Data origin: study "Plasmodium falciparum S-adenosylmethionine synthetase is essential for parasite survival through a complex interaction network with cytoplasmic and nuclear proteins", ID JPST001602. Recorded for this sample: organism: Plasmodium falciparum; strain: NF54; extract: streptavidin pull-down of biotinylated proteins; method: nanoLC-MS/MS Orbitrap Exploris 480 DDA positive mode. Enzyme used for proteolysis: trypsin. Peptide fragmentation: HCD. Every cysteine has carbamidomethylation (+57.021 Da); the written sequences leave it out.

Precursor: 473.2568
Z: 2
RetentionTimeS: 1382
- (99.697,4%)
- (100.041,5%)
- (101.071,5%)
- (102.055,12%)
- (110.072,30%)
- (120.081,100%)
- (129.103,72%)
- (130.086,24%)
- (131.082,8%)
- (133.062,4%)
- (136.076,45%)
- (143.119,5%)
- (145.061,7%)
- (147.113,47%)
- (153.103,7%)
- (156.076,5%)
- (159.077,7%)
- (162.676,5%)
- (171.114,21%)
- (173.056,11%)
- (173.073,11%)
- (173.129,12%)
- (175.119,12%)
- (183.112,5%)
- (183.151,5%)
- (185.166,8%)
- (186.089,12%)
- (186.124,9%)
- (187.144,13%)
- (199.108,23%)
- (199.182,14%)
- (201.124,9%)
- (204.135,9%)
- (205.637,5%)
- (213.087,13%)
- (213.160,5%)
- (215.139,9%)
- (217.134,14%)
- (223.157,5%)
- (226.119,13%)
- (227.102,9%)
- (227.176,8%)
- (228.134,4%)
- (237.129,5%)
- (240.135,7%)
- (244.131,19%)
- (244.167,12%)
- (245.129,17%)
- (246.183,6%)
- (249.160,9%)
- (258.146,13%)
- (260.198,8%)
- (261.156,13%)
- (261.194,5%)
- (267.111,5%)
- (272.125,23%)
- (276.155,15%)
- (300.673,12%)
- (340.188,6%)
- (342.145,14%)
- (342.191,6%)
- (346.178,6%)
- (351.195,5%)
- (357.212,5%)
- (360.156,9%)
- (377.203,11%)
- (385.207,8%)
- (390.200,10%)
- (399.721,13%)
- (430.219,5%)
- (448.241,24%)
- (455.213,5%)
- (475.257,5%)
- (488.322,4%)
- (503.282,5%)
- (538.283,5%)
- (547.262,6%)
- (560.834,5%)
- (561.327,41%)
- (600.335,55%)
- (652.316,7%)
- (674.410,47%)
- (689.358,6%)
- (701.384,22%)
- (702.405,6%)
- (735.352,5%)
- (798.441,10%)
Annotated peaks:
mz,ion
102.055,immonium E
120.081,immonium F
129.103,y1-H2O
130.086,y1-NH3
147.113,y1
217.134,a2
244.131,y2-NH3
245.129,b2
261.156,y2
300.673,y5^2+
340.188,internal PIE
342.191,y6-H2O^2+
346.178,b3
351.195,y6^2+
390.200,y3
399.721,y7^2+
503.282,y4
600.335,y5
701.384,y6
798.441,y7
Top hit: FPTPIENK
Est. probability: 99%
Modifications: none
Molecular formula: C44H68N10O13
Monoisotopic mass: 944.4967 Da
Error: +2.4 ppm
Intensity explained: 40%
Bonds covered: 7 of 7
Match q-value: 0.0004
Observed mass: 944.499 Da